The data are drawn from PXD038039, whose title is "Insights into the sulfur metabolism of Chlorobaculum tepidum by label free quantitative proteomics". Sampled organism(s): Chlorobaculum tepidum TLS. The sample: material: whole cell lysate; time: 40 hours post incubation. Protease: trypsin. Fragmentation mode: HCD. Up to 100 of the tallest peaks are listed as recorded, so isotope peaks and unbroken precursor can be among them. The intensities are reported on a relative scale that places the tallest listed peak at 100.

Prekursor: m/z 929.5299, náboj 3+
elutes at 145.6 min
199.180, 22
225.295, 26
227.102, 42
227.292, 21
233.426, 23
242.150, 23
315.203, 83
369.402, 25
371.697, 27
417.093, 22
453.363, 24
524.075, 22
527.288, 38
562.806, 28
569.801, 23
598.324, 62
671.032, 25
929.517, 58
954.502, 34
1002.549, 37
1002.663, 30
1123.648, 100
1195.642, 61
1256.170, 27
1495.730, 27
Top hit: AIVNENKGQVAAIIIEPVAGNTGVIPAK
Match probability: 0.60
Alternatives: something unlisted [0.40]
Neutral mass: 2785.568 Da
Ions assigned: internal-EP (227.102); internal-VAA (242.150); y3 (315.203); b5 (527.288); b11^2+ (562.806); b12^2+ (598.324); b9 (954.502); y12 (1123.648); b12 (1195.642)